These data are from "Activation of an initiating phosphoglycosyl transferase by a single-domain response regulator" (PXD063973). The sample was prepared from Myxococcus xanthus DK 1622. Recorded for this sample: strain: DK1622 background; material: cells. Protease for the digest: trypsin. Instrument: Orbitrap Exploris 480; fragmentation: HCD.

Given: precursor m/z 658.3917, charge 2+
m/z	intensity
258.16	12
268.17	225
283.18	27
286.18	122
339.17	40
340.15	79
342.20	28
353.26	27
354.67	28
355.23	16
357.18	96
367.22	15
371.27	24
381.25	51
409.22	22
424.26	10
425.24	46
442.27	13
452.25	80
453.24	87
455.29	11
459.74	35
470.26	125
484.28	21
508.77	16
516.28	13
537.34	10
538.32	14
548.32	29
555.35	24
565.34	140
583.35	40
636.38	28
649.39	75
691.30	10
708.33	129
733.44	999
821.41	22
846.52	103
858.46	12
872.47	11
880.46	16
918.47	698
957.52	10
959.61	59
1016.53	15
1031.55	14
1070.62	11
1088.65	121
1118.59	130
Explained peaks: 565.34 y5, 636.38 y6 +A, 733.44 y7 +P, 367.22 y7^2, 846.52 y8 +L, 959.61 y9 +L, 1088.65 y10 +E, 357.18 b3 +QVE, 470.26 b4 +L, 583.35 b5 +L, 548.32 y5-17, 339.17 b3-18, 340.15 b3-17, 452.25 b4-18, 453.24 b4-17, 442.27 a4, 555.35 a5, 649.39 parent-18^2, 342.20 internal VEL, 455.29 internal VELL
Peptide candidates:
- QVELLPAPPPVR (0.99)
Calculated mass: 1314.7660 Da
Mass error: +2.2 ppm
Intensity explained: 55%
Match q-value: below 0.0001
Source protein: Glutamate synthase, small subunit (MXAN_3918, Q1D5H5)
Residues the ladder does not order: Q1-V2, P8-R12
Likely co-fragmented peptide: VVSIPLPSDAYR, 2+, precursor 658.86. Ions: 286.18 b3, 409.22 y3, 708.33 y6, 821.41 y7, 918.47 y8, 1031.55 y9, 1118.59 y10